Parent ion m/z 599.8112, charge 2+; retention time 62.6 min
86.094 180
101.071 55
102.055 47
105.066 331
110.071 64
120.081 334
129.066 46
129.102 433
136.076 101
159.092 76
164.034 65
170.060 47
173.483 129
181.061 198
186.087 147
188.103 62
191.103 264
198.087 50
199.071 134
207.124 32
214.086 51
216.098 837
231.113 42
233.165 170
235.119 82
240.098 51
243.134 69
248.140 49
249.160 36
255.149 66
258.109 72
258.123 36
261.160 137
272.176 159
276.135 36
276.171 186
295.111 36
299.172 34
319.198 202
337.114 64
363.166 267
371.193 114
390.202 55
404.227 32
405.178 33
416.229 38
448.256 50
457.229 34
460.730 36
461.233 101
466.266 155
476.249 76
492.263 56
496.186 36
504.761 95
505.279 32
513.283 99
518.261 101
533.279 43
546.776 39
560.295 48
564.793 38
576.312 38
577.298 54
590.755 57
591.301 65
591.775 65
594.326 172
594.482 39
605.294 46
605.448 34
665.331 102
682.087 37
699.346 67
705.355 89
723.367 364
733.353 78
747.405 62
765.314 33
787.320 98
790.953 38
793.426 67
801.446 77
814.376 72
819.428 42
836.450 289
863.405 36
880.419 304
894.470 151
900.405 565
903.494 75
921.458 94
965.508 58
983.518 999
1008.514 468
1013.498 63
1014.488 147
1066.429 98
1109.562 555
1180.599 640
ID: SQFLEQFKTA
Confidence: confident
Molecular formula: C55H83N13O17
Precursor mass error: +4.1 ppm
Explained intensity: 58%
Bonds covered: 8 of 9
From protein: Ubiquitin-associated protein 2-like (UBAP2L, Q14157)
Residues: 360-369
Species: Homo sapiens
Measured neutral mass: 1197.608 Da
Residues whose order the peaks leave open: S1-Q2
Interpreted peaks: 86.09 [L/I immonium], 101.07 [Q immonium], 102.06 [E immonium], 120.08 [F immonium], 188.10 [a2], 191.10 [y2], 198.09 [b2-H2O], 199.07 [b2-NH3], 216.10 [b2], 233.17 [int FL-CO], 240.10 [int EQ-H2O], 243.13 [int LE], 248.14 [int QF-CO], 258.11 [int EQ], 261.16 [int FL], 276.14 [int QF], 276.17 [int FK], 319.20 [y3], 363.17 [b3], 371.19 [int LEQ], 390.20 [int FLE], 404.23 [int QFK], 405.18 [int EQF], 448.26 [y4-H2O], 466.27 [y4], 476.25 [b4], 492.26 [y8++], 504.76 [b8++], 505.28 [int QFKT], 518.26 [int QFLE], 546.78 [b9-NH3++], 576.31 [y5-H2O], 577.30 [y5-NH3], 591.30 [p-NH3++], 594.33 [y5], 605.29 [b5], 705.36 [y6-H2O], 723.37 [y6], 733.35 [b6], 819.43 [y7-NH3], 836.45 [y7], 880.42 [b7], 965.51 [y8-H2O], 983.52 [y8], 1008.51 [b8], 1109.56 [b9]

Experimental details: The sample was sourced from Homo sapiens. Sample details: run type: fraction series; strain: SK-N-MC expressing HLA-A*02:01; material: cells; health: Ewing sarcoma; treatment: untreated; extract: HLA class I peptides (bb7.2 immunoprecipitation); fraction: 2. The peptides were not produced by a protease digestion step. Data acquired on Orbitrap Fusion.